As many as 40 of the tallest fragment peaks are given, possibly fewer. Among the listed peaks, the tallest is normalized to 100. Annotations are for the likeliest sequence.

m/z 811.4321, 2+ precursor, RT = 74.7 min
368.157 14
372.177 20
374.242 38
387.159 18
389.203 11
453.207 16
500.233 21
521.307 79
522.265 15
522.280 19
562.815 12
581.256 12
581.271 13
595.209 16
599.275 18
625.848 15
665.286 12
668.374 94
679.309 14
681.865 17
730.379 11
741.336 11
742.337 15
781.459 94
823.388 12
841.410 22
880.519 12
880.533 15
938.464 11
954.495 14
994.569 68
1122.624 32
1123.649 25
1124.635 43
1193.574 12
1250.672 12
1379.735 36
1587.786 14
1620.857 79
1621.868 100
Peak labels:
374.242  y3 +NIK
521.307  y4 +F
668.374  y5 +F
781.459  y6 +L
880.533  y7 +V
994.569  y8 +N
1122.624  y9 +Q
1250.672  y10 +Q
625.848  y10²⁺
1379.735  y11 +E
372.177  b3 +LEE
500.233  b4 +Q
742.337  b6 +QN
841.410  b7 +V
954.495  b8 +L
681.865  y11-NH3²⁺
823.388  b7-H2O
1621.868  prec
Hits:
* LEEQQNVLFFNIK - 99%
Modified residues: none; Formula: C75H116N18O22; Calculated mass: 1620.8512 Da; Backbone bonds with an ion: 9 of 12; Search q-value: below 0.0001; Source protein: Magnesium transport protein CorA (corA, A0A1M5M5I4); Protein positions: 100-112; Organism: Flavobacterium johnsoniae; Neutral mass: 1620.850 Da

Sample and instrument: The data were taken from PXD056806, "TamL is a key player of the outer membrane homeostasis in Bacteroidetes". The specimen is from Flavobacterium johnsoniae. Sample details: medium: CYE medium. Enzymatic digestion was performed using trypsin. The instrument in this experiment was timsTOF Pro.